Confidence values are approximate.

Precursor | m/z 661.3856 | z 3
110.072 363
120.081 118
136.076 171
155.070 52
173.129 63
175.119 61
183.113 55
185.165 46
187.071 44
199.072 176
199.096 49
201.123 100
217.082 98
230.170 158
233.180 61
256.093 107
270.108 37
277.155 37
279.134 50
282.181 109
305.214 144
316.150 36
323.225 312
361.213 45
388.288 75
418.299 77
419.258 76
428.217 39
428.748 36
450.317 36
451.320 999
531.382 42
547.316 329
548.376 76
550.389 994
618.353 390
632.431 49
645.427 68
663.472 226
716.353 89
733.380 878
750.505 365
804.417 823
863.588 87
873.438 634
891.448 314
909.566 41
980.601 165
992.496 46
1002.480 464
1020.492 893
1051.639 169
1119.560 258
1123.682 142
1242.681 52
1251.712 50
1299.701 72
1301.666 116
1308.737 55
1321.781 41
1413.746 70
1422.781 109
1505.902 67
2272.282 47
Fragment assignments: 451.320 [y1+], 550.389 [y2+], 1020.492 [b7+], 733.380 [b4+], 804.417 [b5+], 873.438 [b6-H2O+], 1002.480 [b7-H2O+], 618.353 [b3+], 750.505 [y4+], 547.316 [b2+], 891.448 [b6+], 1119.560 [b8+], 663.472 [y3+], 199.072 [int(SE-H2O)], 305.214 [intact tag], 1301.666 [b10-H2O+], 201.123 [int(LS)], 217.082 [int(SE)], 716.353 [b4-NH3+], 863.588 [y5+], 419.258 [b1+], 173.129 [int(LS-CO)], 183.113 [int(LS-H2O)], 992.496 [a7+], 187.071 [int(AD)], 316.150 [int(SEV)]
What it could be: {"[TMTpro]-NQADASEVLSLVK[TMTpro]": "99%"}
Precursor mass error: +0.4 ppm
Intensity explained: 72%
Source protein: E1 ubiquitin-activating enzyme (UBA1, A0A9F5IFX0)
Position in protein: 351-363
Organism: Python bivittatus
Measured neutral mass: 1981.135 Da
Residues the ladder does not order: none

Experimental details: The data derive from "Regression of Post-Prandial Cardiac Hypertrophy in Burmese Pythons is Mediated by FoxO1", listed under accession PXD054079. Species sampled: Python bivittatus. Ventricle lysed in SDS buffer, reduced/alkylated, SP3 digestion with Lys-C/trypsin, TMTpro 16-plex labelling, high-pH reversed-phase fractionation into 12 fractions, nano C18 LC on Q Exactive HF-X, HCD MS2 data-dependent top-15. Experimental condition: material: heart ventricle tissue; mixed: pooled feeding timepoints (TMT multiplex). Peptides were produced with trypsin as the protease. The data come from Q Exactive HF-X. Fragment m/z values are singly charged equivalents where a charge could be assigned, and as recorded otherwise.